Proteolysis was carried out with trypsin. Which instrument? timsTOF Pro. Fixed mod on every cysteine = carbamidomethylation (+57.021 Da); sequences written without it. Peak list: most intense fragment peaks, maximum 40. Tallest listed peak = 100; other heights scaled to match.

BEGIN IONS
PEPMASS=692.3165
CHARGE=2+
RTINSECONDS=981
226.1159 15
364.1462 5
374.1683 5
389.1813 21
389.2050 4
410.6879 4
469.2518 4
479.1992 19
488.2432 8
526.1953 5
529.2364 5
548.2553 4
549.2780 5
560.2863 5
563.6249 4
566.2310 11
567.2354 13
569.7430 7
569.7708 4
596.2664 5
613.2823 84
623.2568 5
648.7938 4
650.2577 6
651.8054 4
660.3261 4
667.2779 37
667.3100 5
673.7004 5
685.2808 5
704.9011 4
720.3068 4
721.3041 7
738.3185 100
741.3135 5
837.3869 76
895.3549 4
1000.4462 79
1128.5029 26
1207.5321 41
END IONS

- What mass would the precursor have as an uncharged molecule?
  The value is 1382.618 Da, the product of (m/z − 1.00728) and 2.

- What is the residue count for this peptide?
  Residue count: 13.

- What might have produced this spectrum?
  SAPQYVATSGSCR
Estimated confidence: firm

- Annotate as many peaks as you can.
  int(PQ): 226.1159
int(PQY): 389.1813
y4+: 479.1992
b5-H2O+: 529.2364
y5+: 566.2310
y11++: 613.2823
y12++: 648.7938
y6-NH3+: 650.2577
int(PQYVAT): 660.3261
y6+: 667.2779
y7-H2O+: 720.3068
y7+: 738.3185
y8+: 837.3869
y9+: 1000.4462
y10+: 1128.5029
y11-H2O+: 1207.5321

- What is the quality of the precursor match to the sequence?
  Calc. m/z 692.3197, error -4.6 ppm.